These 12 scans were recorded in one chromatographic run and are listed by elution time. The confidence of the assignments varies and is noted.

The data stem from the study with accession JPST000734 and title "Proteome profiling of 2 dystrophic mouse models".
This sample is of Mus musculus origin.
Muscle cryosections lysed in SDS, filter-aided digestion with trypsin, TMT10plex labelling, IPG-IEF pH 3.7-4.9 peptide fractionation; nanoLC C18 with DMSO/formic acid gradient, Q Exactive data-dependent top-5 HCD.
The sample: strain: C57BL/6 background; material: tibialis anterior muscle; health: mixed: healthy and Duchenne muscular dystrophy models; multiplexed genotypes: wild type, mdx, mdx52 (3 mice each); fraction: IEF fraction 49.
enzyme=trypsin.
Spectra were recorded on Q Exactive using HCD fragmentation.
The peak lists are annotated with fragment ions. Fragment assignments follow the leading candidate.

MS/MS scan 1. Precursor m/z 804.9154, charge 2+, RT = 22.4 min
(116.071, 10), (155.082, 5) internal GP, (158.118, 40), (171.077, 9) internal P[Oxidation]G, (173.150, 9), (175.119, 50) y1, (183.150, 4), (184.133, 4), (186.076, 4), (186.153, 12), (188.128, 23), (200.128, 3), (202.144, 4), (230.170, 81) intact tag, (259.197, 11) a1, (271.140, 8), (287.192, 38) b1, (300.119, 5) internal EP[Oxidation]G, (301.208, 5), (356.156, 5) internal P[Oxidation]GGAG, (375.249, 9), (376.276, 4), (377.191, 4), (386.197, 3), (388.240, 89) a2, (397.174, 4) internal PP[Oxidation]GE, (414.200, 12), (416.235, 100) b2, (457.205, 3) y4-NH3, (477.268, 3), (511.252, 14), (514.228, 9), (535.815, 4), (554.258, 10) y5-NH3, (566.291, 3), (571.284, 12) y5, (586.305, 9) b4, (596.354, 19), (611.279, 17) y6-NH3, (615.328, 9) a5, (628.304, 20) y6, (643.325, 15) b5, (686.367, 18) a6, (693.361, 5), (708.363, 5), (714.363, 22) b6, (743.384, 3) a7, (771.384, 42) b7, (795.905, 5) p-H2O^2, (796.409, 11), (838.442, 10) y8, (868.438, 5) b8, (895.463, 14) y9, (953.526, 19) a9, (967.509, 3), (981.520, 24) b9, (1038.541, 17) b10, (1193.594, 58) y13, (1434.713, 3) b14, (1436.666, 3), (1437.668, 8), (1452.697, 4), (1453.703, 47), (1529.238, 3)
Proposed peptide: [TMT6plex]-GEP[Oxidation]GGAGPIGPP[Oxidation]GER, moderate, 75% / anything else, very weak, 25%

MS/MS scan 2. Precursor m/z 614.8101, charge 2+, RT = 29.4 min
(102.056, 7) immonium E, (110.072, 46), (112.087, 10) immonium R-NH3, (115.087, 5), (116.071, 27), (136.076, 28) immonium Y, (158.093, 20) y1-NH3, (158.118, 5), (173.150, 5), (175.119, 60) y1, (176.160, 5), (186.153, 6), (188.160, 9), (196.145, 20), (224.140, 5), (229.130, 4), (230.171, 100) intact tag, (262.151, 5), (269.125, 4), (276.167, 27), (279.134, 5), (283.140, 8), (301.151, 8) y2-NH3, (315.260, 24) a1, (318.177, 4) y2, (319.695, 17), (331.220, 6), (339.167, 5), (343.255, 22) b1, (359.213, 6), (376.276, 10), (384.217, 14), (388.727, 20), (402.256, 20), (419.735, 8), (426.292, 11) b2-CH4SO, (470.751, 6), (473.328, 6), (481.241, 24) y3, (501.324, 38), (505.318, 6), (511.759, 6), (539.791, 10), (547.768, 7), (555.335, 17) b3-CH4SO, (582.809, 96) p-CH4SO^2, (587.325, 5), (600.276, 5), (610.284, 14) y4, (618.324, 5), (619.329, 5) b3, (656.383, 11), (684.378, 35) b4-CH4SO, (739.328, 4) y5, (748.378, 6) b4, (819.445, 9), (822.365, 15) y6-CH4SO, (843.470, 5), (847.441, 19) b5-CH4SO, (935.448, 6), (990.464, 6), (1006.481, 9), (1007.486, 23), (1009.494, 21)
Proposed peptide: [TMT6plex]-LM[Oxidation]EEYE[Methyl]R, strong, 90%
Calculated mass: 1227.6008 Da; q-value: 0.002

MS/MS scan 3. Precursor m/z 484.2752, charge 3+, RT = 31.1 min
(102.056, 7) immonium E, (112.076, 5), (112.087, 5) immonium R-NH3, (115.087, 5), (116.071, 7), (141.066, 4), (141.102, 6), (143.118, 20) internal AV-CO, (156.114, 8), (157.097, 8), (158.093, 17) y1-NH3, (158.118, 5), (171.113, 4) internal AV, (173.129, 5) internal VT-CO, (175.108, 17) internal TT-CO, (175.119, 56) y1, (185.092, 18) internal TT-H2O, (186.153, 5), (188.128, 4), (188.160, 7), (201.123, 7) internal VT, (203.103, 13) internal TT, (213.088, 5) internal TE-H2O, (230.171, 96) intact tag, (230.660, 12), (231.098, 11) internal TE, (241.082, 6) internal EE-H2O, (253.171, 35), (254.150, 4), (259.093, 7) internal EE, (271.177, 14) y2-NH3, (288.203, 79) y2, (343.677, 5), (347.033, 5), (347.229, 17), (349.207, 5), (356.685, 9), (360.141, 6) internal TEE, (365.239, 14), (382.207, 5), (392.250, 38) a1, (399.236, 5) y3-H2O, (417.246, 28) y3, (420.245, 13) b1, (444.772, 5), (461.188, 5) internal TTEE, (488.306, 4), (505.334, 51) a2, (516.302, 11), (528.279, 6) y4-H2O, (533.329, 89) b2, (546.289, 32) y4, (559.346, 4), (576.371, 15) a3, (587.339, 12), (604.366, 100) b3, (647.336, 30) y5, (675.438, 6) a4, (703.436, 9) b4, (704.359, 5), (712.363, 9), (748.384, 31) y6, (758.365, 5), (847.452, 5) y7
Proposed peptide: [TMT6plex]-W[Trp->Kynurenin]IAVTTEEIR, strong, 90%
Calculated mass: 1449.8030 Da; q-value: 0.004

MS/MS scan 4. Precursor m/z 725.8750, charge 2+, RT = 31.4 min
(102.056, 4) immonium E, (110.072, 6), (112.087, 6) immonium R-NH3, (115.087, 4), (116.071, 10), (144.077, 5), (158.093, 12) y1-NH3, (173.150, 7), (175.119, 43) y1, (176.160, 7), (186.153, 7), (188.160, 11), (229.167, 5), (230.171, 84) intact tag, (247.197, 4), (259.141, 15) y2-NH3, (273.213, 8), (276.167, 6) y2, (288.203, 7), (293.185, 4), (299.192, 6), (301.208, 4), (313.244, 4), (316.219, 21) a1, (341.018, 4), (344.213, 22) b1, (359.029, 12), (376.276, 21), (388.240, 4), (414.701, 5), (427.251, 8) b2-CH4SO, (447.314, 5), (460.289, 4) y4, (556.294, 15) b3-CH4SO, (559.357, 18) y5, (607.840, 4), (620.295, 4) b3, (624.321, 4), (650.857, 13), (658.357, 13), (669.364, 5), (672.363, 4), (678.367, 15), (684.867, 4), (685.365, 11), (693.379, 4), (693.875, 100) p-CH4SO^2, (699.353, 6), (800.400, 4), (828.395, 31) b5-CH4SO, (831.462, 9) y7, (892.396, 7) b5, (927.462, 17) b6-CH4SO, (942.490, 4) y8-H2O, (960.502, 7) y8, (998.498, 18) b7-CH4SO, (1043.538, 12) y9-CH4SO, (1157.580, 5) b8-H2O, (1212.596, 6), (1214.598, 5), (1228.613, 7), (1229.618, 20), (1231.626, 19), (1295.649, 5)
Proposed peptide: [TMT6plex]-NM[Oxidation]EEE[Methyl]VAITR, weak, 45% / [TMT6plex]-NM[Oxidation]EE[Methyl]EVAITR, weak, 40%
The site of the modification is ambiguous.

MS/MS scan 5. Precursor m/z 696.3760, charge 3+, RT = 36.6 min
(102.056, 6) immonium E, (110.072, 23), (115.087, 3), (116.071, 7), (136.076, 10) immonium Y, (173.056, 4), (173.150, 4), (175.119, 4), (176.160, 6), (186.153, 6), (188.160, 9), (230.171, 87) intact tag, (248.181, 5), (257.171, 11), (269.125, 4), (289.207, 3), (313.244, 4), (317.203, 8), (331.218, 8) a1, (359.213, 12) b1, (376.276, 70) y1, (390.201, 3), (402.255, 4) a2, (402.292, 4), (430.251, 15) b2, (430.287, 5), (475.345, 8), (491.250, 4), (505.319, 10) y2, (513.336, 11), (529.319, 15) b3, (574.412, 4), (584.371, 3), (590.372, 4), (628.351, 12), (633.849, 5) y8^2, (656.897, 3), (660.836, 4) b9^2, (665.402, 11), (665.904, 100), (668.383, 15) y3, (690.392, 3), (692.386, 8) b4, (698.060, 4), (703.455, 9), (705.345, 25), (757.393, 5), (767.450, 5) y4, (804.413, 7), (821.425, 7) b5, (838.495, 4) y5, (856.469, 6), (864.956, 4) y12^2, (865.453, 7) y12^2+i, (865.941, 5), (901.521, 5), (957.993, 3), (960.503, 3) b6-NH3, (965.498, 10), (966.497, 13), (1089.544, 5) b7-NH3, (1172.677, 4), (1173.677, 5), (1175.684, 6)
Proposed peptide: [TMT6plex]-EAVYEREE[Methyl]AVYEK[TMT6plex], moderate, 65% / [TMT6plex]-EAVYERE[Methyl]EAVYEK[TMT6plex], very weak, 25%
The site of the modification is ambiguous.

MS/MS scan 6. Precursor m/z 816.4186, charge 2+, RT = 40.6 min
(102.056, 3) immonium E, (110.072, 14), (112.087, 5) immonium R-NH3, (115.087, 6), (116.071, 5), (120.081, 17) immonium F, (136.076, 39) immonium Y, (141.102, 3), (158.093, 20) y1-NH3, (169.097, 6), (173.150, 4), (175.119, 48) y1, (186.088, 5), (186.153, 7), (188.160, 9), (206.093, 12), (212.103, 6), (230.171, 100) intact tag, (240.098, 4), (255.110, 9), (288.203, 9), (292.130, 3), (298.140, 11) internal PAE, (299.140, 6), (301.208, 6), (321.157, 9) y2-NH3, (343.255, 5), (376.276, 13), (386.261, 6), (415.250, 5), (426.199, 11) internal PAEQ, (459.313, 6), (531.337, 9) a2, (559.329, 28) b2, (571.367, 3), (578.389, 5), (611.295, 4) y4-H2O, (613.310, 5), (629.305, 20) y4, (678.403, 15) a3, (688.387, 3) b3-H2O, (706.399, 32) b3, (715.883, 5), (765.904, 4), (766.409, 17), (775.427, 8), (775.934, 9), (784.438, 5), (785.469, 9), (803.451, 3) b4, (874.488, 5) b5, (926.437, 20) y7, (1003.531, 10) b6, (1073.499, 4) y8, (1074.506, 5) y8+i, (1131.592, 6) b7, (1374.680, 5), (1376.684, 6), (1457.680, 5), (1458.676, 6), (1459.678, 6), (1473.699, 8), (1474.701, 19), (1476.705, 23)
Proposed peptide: [TMT6plex]-TK[Succinyl]FPAEQYYR, strong, 90%
Calculated mass: 1630.8194 Da; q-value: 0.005

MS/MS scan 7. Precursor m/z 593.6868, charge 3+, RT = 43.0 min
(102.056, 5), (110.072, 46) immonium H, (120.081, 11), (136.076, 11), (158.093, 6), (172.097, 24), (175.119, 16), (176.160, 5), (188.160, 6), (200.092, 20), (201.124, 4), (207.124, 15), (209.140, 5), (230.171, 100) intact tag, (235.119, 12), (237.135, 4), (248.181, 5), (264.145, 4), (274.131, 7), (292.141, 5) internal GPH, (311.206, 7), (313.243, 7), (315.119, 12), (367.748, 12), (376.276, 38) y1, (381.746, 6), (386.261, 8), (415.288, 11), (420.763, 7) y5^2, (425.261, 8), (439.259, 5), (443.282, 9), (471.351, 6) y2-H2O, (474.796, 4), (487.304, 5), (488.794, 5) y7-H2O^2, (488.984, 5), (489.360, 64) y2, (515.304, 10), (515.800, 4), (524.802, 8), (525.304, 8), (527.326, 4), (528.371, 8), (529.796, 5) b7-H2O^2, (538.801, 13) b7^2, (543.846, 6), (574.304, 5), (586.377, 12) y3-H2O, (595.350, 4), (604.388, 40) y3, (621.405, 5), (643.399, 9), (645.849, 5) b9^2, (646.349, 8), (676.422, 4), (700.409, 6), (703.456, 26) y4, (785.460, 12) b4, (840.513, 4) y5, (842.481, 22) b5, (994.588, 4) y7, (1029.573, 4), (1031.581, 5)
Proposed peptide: [TMT6plex]-VDLK[Succinyl]GPHVDLK[TMT6plex], strong, 90%
Calculated mass: 1778.0344 Da; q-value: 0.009

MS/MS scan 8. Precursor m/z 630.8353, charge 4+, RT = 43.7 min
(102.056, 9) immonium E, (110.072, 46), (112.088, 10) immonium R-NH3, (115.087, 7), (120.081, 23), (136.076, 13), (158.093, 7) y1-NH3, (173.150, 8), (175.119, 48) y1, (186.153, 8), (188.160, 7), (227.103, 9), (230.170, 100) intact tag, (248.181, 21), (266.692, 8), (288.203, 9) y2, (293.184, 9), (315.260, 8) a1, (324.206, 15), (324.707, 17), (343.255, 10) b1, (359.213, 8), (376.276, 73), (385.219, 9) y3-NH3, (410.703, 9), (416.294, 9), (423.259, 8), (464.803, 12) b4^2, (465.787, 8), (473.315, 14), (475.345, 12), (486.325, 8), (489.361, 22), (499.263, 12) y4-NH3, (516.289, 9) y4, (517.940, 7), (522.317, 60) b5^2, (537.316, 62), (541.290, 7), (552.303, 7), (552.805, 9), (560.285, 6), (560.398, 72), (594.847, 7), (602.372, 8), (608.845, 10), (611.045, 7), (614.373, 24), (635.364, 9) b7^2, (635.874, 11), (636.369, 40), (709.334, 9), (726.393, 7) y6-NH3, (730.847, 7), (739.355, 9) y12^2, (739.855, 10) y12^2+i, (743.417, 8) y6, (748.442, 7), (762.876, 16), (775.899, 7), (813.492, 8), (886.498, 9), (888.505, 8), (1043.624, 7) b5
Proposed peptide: [TMT6plex]-IK[TMT6plex]NNDPELEEVNLNNIR with a calcium ion in place of two protons (+37.947 Da) (unlocalised), strong, 90%

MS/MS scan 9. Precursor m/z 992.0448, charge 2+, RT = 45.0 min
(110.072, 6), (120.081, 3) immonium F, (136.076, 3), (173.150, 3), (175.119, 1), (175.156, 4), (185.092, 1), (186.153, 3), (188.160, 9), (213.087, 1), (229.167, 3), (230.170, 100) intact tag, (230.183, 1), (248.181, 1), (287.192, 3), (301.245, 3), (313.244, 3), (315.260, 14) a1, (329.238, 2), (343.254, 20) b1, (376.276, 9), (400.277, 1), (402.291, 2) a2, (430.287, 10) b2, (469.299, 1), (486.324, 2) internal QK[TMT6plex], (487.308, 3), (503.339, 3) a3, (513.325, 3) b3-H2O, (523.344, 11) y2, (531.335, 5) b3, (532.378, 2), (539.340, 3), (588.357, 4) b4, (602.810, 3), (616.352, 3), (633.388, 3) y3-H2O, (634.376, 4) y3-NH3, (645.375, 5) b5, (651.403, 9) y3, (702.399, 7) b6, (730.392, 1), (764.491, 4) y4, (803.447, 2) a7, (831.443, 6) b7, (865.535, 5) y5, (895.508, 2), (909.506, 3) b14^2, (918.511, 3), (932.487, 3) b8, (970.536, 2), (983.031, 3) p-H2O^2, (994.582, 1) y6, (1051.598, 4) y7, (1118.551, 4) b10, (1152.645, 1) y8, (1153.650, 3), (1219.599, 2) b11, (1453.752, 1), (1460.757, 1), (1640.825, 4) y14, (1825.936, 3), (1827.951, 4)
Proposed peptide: [TMT6plex]-ISTGGGETGETLQK[TMT6plex]F, very strong, 99%
Calculated mass: 1982.0726 Da; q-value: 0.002; Termini: one end was not made by the enzyme

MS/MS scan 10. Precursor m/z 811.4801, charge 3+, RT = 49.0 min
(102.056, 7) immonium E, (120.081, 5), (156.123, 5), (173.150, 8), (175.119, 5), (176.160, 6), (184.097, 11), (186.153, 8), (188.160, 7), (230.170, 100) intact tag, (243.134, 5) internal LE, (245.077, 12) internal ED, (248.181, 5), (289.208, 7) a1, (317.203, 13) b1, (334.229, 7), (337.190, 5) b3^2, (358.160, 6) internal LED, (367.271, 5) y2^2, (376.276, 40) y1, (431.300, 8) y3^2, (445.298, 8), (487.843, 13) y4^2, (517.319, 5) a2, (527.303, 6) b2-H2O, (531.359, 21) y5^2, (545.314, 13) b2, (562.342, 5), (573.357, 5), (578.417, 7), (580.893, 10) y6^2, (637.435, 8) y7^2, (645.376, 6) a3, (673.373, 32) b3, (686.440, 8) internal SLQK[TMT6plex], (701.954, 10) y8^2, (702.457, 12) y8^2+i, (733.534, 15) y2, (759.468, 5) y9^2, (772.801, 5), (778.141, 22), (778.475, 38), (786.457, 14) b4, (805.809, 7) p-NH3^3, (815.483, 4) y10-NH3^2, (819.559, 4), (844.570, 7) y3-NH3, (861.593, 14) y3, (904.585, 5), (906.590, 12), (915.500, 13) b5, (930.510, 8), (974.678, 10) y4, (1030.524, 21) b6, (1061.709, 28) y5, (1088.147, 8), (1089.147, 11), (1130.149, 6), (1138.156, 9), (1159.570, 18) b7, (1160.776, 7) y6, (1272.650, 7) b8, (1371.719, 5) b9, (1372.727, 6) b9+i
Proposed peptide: [TMT6plex]-SK[Succinyl]QLEDELVSLQK[TMT6plex]K[TMT6plex], strong, 90%
Calculated mass: 2431.4142 Da; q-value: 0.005

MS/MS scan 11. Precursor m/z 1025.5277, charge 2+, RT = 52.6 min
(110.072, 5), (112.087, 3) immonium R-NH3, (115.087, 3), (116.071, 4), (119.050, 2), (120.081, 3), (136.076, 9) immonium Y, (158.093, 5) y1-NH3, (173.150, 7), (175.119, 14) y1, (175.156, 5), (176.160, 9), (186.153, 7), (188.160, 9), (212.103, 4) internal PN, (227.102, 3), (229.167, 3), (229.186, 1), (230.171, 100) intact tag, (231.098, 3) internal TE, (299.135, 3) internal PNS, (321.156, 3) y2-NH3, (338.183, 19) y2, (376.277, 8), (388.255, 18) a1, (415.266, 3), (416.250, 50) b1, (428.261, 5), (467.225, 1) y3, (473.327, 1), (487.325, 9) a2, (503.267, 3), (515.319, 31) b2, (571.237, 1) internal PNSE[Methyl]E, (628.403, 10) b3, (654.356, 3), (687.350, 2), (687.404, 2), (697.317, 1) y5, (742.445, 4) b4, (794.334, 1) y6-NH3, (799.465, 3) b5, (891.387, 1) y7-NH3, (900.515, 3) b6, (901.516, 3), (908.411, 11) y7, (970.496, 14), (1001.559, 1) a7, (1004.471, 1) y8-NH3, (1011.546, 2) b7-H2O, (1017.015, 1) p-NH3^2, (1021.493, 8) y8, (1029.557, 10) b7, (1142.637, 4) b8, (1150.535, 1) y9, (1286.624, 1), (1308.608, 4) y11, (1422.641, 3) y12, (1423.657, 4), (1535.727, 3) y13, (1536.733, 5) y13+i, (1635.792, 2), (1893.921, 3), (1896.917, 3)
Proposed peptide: [TMT6plex]-WVLNGTELPNSE[Methyl]EYR, strong, 85% / anything else, very weak, 15%
Calculated mass: 2049.0370 Da; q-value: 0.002

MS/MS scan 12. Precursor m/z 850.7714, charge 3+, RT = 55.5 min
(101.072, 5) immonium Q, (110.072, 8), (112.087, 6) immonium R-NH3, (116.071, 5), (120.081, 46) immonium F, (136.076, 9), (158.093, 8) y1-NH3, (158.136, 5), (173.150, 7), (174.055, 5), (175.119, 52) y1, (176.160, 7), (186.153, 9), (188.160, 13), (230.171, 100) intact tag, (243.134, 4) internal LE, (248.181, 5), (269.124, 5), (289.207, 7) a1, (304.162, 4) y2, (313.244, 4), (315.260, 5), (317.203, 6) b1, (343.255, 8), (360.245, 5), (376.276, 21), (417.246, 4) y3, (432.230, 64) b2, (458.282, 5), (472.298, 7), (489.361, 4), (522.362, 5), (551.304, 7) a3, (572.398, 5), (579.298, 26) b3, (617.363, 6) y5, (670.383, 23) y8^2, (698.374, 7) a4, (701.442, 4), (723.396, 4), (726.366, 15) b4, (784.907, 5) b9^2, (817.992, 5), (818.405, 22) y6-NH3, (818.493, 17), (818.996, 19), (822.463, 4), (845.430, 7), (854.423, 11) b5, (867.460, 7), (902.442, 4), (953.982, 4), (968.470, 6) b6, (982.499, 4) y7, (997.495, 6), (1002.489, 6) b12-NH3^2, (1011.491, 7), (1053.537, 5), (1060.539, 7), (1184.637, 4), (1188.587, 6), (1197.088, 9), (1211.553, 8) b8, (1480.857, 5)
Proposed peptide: [TMT6plex]-SDFFQNQDK[TMT6plex]FW[Dioxidation]SLLER, strong, 90%
Calculated mass: 2549.2956 Da; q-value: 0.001